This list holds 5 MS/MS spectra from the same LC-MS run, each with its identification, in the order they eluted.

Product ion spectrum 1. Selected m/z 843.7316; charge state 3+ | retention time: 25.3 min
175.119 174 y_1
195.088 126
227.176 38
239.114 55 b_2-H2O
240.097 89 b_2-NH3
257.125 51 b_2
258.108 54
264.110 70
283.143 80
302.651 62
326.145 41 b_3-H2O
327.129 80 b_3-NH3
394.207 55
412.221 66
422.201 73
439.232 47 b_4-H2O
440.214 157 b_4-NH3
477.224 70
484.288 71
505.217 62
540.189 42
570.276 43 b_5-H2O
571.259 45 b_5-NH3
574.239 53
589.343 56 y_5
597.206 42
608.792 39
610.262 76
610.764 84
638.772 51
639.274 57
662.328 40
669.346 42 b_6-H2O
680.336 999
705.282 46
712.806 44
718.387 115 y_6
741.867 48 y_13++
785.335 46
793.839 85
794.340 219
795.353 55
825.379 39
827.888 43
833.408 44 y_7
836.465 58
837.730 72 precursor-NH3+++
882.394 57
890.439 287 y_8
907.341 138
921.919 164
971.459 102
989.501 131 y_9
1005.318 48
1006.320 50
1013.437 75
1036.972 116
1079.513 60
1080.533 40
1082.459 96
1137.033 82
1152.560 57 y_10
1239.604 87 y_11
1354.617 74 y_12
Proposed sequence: QQSIMVGMGNKDSYVGDEAQSKR selected as M+1
Confidence: 0.90
Lower-ranked matches: none close
Modifications: none; Molecular formula: C103H170N32O38S2

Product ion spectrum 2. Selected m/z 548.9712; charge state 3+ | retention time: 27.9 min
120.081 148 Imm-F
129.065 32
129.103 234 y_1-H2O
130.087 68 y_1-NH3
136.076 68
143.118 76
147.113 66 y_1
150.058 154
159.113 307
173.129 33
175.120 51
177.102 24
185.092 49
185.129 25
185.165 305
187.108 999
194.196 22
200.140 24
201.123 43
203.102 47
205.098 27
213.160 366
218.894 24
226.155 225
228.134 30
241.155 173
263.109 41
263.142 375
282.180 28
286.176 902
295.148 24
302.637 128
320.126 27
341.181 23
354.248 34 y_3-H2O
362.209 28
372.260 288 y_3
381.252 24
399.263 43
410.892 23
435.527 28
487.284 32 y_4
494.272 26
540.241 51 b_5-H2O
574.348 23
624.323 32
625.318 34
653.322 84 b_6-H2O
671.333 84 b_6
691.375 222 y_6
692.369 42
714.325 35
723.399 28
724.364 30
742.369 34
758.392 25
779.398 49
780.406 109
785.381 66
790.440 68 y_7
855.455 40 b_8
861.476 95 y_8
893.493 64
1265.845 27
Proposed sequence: ENAKDIIAVGFDPKK
Confidence: 0.98
Lower-ranked matches: none close
Modifications: none; Molecular formula: C74H121N19O23; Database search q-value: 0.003

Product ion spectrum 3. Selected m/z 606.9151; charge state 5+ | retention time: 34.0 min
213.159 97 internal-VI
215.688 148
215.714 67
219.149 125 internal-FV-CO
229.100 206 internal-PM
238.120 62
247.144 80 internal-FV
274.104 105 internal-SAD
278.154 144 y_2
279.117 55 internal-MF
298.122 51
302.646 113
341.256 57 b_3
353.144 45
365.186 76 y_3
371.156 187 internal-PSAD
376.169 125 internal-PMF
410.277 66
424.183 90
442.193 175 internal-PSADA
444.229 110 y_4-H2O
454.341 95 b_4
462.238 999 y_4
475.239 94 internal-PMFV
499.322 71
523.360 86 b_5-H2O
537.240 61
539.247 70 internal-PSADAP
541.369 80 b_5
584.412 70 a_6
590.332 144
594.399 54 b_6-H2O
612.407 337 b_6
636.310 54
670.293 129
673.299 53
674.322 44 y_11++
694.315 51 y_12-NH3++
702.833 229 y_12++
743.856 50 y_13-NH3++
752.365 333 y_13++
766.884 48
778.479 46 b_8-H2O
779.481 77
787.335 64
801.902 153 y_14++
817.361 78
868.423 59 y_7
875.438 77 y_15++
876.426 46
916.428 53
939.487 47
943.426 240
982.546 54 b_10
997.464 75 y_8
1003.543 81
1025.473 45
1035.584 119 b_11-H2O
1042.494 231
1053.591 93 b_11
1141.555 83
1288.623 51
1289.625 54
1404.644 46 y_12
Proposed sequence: KVIISAPSADAPMFVVGVNHEKYDPSMK
Confidence: 0.99
Lower-ranked matches: none close
Modifications: none; Molecular formula: C136H216N34O40S2; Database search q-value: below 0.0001

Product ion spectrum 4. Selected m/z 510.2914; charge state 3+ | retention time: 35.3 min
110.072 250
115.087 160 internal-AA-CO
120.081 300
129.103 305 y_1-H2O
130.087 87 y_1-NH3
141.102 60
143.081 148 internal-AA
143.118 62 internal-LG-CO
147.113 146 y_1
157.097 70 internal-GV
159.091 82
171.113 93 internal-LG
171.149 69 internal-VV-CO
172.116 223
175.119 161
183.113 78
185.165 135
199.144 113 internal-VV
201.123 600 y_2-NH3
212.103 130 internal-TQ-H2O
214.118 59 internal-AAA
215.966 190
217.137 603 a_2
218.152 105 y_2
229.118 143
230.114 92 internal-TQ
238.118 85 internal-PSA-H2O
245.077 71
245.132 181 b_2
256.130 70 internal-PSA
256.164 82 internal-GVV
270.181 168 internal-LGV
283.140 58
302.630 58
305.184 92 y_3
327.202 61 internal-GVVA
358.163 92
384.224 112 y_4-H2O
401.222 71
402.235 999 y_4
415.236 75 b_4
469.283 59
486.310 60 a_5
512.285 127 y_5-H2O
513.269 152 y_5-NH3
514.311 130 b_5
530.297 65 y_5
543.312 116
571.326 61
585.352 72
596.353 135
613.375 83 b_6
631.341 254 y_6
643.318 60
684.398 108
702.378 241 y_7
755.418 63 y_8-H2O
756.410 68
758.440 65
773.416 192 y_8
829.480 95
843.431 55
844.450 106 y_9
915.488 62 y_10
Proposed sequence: MLLGVVAAAATQPSAK selected as M+1
Confidence: 0.90
Lower-ranked matches: none close
Modifications: none; Molecular formula: C67H118N18O20S

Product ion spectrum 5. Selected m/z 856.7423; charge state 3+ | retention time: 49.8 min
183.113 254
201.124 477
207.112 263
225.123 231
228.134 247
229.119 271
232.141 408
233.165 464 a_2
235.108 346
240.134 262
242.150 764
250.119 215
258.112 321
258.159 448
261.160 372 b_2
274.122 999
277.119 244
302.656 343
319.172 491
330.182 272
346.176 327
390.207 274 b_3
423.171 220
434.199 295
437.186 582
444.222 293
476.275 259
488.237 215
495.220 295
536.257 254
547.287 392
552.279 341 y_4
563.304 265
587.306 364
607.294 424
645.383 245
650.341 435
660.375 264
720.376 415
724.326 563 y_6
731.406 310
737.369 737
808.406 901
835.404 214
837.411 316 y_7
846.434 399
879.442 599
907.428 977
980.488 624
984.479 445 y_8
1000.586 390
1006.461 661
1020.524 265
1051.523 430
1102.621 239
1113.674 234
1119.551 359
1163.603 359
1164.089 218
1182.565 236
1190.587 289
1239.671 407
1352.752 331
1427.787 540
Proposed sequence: LFEYGGFPPDANYLFLGDYVDR
Confidence: 0.90
Lower-ranked matches: none close
Modifications: none; Molecular formula: C123H166N26O35; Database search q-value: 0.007

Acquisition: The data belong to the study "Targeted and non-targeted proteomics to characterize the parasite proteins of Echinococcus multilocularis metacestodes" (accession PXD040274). Material from Echinococcus multilocularis was analysed. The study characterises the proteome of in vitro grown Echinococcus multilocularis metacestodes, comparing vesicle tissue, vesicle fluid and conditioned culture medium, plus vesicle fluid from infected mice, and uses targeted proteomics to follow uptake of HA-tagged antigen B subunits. Experimental condition: material: metacestode vesicle tissue; method: nanoLC C18, Q Exactive, data-dependent label-free. Proteins were digested with trypsin. Precursor fragmentation: HCD.